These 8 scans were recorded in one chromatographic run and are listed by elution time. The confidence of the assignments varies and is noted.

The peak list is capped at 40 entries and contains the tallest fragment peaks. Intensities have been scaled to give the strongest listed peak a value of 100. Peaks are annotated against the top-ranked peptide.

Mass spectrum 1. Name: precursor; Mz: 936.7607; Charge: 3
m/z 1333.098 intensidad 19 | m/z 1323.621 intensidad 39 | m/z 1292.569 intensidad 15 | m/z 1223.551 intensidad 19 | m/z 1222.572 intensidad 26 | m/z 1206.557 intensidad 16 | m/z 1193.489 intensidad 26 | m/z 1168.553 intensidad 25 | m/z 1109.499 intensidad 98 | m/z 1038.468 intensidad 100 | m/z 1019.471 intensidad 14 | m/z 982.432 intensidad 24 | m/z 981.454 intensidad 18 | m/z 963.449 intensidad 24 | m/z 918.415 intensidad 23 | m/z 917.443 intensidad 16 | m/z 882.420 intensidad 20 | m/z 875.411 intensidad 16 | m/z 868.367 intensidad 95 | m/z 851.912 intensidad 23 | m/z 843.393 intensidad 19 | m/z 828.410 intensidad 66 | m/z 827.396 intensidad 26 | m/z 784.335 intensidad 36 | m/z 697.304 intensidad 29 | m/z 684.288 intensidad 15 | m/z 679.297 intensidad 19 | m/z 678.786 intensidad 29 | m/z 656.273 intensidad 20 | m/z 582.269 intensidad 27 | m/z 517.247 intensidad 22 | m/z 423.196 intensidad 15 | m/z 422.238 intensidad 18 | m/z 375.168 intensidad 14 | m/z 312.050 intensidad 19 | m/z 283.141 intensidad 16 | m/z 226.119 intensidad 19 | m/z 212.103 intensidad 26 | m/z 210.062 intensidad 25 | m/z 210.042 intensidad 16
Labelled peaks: 212.10 = internal PN; 375.17 = internal PNY; 422.24 = y3; 582.27 = y4; 678.79 = b14 2+; 679.30 = y5-H2O; 697.30 = y5; 784.34 = b16-H2O 2+; 868.37 = y7; 963.45 = y8-H2O; 981.45 = y8; 1038.47 = y9; 1109.50 = y10; 1193.49 = b13; 1222.57 = y11; 1323.62 = y12
Match: AGGP(ox)GMAATHDPNYQTLAGIGNDC(cam)FQK as its M+1 isotope
Probability correct: 50%
Next best: AGGPGM(ox)AATHDPNYQTLAGIGNDC(cam)FQK as its M+1 isotope (35%)
Too few site-determining ions to place the modification firmly.

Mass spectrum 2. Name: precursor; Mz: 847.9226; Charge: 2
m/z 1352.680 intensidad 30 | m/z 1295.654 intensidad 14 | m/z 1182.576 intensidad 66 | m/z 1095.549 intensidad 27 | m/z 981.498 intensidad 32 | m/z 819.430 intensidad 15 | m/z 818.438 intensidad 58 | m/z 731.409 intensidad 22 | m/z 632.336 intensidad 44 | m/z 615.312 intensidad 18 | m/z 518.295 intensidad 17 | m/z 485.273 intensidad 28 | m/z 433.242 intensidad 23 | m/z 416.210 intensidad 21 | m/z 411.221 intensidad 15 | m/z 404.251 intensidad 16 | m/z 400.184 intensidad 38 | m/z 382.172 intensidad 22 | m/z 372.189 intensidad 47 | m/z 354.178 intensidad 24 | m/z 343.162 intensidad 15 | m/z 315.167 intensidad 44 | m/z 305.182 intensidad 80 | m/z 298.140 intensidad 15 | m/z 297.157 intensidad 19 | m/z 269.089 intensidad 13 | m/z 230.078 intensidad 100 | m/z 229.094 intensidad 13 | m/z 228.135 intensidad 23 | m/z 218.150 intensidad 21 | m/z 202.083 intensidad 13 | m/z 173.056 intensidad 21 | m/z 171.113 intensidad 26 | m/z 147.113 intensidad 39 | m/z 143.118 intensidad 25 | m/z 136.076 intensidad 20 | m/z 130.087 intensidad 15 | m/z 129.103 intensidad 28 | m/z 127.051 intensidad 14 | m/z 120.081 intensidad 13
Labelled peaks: 129.10 = y1-H2O; 130.09 = y1-NH3; 136.08 = Y immonium; 143.12 = internal GL-CO; 147.11 = y1; 171.11 = internal GL; 173.06 = b2; 202.08 = a3; 218.15 = y2; 228.14 = internal GGL; 229.09 = internal NN; 230.08 = b3; 305.18 = y3; 315.17 = a4; 343.16 = b4; 372.19 = a5; 382.17 = b5-H2O; 400.18 = b5; 404.25 = y4; 518.30 = y5; 615.31 = y6-NH3; 632.34 = y6; 731.41 = y7; 818.44 = y8; 981.50 = y9; 1095.55 = y10; 1182.58 = y11; 1295.65 = y12; 1352.68 = y13
Match: N(deam)GGLGLSNYSVNNVSAK
Probability correct: 98%
Matched intensity: 82%; Stretches of unproven order: N1-G2

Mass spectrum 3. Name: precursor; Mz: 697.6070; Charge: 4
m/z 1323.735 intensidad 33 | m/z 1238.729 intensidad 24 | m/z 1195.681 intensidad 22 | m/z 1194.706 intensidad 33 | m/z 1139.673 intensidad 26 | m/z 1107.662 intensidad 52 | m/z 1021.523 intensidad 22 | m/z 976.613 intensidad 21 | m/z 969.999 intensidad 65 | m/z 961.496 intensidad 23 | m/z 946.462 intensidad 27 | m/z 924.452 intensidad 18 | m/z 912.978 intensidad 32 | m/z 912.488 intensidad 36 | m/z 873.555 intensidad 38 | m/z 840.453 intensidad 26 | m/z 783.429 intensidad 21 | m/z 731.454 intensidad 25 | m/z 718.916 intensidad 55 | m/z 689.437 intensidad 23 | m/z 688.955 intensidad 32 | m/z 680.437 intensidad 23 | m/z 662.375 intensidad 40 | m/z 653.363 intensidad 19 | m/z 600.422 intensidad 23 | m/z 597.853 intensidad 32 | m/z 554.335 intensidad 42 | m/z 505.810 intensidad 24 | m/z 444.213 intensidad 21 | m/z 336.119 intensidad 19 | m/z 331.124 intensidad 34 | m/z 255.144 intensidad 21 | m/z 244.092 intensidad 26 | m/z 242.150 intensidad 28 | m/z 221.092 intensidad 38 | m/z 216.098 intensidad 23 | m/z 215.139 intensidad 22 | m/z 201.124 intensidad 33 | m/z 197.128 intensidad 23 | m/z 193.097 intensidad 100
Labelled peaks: 193.10 = a2; 216.10 = internal SAG; 221.09 = b2; 242.15 = internal AGI; 244.09 = internal NE; 331.12 = internal SNE; 336.12 = b3; 444.21 = internal SNEI; 505.81 = y9 2+; 554.34 = y10 2+; 597.85 = y11 2+; 600.42 = y5; 653.36 = y12-H2O 2+; 662.38 = y12 2+; 718.92 = y13 2+; 783.43 = y14 2+; 840.45 = y15 2+; 873.56 = y8; 912.49 = y17 2+; 961.50 = y18-NH3 2+; 970.00 = y18 2+; 1107.66 = y10; 1194.71 = y11; 1323.74 = y12
Match: GYDSAGIAIDGSNEIESPHSSVALLRK as its M+1 isotope
Probability correct: 99%
Matched intensity: 68%; Stretches of unproven order: G1-Y2, S4-I9, G11-S12, S20-V22, A23-K27

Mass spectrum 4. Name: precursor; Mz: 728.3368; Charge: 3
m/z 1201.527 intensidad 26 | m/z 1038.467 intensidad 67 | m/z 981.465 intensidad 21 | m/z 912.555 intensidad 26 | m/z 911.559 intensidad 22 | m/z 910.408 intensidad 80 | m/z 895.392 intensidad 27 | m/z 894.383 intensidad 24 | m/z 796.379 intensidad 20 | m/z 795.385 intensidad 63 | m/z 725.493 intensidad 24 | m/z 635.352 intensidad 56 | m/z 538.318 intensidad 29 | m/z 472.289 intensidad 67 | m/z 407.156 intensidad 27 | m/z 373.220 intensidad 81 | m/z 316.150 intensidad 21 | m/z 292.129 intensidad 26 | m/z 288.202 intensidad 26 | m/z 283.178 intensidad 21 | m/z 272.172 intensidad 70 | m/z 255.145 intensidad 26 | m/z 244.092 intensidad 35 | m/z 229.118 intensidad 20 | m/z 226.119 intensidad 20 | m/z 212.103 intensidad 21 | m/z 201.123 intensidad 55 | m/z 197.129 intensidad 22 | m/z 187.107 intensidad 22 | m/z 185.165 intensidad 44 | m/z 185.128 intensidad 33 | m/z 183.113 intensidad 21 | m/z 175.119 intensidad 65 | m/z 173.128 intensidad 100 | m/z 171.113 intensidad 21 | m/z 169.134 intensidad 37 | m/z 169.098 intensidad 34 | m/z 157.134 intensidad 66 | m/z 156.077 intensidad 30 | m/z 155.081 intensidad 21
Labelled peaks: 157.13 = a2; 173.13 = internal VT-CO; 175.12 = y1; 183.11 = internal VT-H2O; 185.13 = b2; 201.12 = internal VT; 244.09 = internal DQ; 255.15 = y2-NH3; 272.17 = y2; 292.13 = internal QY; 373.22 = y3; 407.16 = internal YDQ; 472.29 = y4; 635.35 = y5; 795.39 = y6; 910.41 = y7; 981.47 = b8; 1038.47 = y8; 1201.53 = y9
Match: ALYDQYNLYQDC(cam)YVTPR as its M+1 isotope
Probability correct: 99%
Matched intensity: 65%; Stretches of unproven order: A1-L2, Y3-L8

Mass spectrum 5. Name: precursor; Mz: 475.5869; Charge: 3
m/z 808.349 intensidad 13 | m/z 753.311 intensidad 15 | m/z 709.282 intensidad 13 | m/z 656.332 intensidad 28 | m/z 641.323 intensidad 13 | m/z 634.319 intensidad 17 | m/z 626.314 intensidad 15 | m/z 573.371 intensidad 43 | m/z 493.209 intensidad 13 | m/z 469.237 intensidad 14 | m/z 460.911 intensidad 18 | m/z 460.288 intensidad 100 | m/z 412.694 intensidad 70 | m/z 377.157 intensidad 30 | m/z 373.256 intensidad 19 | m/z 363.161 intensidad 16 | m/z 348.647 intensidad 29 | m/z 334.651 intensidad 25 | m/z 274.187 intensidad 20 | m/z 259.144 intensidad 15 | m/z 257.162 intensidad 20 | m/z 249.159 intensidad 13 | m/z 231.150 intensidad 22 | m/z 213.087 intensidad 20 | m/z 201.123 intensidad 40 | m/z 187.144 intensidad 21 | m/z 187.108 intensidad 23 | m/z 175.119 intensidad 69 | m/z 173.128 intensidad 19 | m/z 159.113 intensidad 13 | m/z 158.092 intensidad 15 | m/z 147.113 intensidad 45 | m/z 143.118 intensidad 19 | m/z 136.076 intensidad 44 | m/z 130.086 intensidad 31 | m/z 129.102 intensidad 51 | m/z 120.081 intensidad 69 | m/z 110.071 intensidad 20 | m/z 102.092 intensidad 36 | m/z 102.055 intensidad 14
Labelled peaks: 158.09 = y1-NH3; 175.12 = y1; 187.14 = a2; 257.16 = y2-NH3; 274.19 = y2; 373.26 = y3; 460.29 = y4; 573.37 = y5; 656.33 = y12 2+; 753.31 = b7
Match: ITQSVEGVLSVVR with a calcium ion in place of two protons (+37.947 Da) (unlocalised)
Probability correct: 90%

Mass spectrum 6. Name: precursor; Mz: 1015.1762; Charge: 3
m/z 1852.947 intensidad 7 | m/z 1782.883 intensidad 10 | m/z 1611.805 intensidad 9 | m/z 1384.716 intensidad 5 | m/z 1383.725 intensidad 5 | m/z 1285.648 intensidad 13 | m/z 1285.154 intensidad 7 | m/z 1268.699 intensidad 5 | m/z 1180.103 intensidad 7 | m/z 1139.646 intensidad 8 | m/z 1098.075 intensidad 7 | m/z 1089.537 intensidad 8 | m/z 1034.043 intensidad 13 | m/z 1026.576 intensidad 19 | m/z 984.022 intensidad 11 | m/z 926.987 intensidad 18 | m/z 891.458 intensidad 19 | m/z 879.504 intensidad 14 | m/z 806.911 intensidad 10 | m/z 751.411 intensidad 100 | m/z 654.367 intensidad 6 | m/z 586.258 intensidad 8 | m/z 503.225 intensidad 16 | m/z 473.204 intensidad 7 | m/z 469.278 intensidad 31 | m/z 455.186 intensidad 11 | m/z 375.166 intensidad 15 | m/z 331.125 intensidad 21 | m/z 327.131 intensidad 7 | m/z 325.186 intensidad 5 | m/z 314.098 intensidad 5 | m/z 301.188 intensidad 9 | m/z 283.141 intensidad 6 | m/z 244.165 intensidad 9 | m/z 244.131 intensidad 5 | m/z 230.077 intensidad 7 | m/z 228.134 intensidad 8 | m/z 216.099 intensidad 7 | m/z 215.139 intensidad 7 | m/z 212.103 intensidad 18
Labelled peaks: 212.10 = internal PN; 215.14 = internal TL; 216.10 = internal TN; 228.13 = internal LN; 230.08 = internal ND; 244.13 = b3; 244.17 = y2; 283.14 = internal PGGA; 301.19 = y3; 327.13 = internal NDP; 331.13 = internal TND; 375.17 = internal PNY; 455.19 = b5-H2O; 469.28 = y5; 473.20 = b5; 503.23 = internal PNYQ; 654.37 = y8; 751.41 = y9; 879.50 = y10; 891.46 = y18 2+; 926.99 = y19 2+; 1026.58 = y11; 1034.04 = y21 2+; 1098.08 = y22 2+; 1139.65 = y12; 1268.70 = y13; 1285.15 = y25 2+; 1285.65 = y25 2+ isotope; 1383.73 = y14; 1611.81 = y16; 1852.95 = y19
Match: AATNDPNYQTLAGLNNDEIFKPGGAPAGPK as its M+2 isotope
Probability correct: 98%
Matched intensity: 86%; Stretches of unproven order: A1-T3, N4-D5, P6-Y8, T10-L11, G13-L14, G23-A25, P26-A27, P29-K30

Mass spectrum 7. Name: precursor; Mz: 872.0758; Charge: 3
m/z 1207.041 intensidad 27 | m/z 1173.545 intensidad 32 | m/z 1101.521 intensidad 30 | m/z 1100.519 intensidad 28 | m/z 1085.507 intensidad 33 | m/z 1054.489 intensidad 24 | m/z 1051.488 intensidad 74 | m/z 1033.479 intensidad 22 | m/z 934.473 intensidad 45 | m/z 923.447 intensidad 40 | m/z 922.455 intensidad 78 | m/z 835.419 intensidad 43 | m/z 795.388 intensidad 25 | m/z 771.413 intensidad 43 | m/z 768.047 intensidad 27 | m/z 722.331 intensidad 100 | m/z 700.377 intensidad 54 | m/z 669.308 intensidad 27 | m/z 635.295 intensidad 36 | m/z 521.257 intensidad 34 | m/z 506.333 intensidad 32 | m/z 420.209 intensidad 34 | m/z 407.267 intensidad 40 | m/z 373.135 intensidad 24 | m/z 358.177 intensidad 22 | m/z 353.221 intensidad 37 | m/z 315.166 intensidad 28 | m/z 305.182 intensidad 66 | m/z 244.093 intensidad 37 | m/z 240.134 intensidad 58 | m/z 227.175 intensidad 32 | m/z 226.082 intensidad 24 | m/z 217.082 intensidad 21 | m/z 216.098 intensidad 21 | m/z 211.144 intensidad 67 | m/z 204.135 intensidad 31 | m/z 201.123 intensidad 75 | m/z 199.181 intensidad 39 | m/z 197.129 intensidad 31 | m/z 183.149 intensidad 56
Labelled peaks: 201.12 = b2; 204.14 = y2; 216.10 = internal NT; 217.08 = internal ES; 226.08 = internal NE-H2O; 244.09 = internal NE; 305.18 = y3; 315.17 = b3; 373.14 = internal NEE; 420.21 = y4; 521.26 = y5; 635.30 = y6; 722.33 = y7; 835.42 = y8; 922.46 = y9; 1033.48 = y10-H2O; 1051.49 = y10; 1173.55 = b10
Match: SLNEEVDRTEM(ox)QLESLSNTDTGK as its M+2 isotope
Probability correct: 98%
Matched intensity: 49%; Stretches of unproven order: S1-L2, E4-E10, M11-L13, G22-K23

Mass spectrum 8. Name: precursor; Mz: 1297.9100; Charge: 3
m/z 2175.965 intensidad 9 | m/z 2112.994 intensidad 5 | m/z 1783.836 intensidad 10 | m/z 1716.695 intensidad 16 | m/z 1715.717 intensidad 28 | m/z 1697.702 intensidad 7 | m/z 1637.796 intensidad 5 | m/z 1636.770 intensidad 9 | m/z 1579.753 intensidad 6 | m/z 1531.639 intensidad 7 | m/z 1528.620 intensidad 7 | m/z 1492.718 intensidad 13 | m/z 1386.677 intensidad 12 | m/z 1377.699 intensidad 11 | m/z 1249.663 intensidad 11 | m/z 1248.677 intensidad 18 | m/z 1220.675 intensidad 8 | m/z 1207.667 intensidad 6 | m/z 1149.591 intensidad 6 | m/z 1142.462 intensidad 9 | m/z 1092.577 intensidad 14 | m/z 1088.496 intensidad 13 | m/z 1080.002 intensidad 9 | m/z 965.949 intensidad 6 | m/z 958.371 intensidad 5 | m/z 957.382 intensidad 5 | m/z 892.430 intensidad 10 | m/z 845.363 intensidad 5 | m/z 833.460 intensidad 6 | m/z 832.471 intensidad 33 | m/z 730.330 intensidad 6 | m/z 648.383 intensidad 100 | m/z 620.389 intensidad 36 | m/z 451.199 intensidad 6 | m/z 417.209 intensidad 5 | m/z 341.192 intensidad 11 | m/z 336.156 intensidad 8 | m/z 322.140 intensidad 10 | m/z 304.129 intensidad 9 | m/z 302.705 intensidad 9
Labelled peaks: 304.13 = internal GYT-H2O; 322.14 = internal GYT; 336.16 = y3-H2O; 341.19 = b3; 417.21 = internal PYGV; 648.38 = b6; 832.47 = b8; 892.43 = b17 2+; 965.95 = b18 2+; 1080.00 = b21-NH3 2+; 1088.50 = b21 2+; 1092.58 = b10; 1149.59 = b11; 1220.68 = a12; 1248.68 = b12; 1377.70 = b13; 1492.72 = b14; 1531.64 = y15; 1579.75 = b15; 1636.77 = b16; 1697.70 = y17-H2O; 1715.72 = y17; 1783.84 = b17; 2175.97 = b21
Match: RPSPPIPSPYGVEDSGFM(ox)SGTPSGPSSDSNQGQGYTFS as its M+1 isotope
Probability correct: 80%

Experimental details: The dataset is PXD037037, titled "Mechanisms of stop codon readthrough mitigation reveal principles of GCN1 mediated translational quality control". The study's record names Caenorhabditis elegans and Homo sapiens. The peptides result from digestion with trypsin. Acquisition details: instrument Q Exactive HF, fragmentation HCD.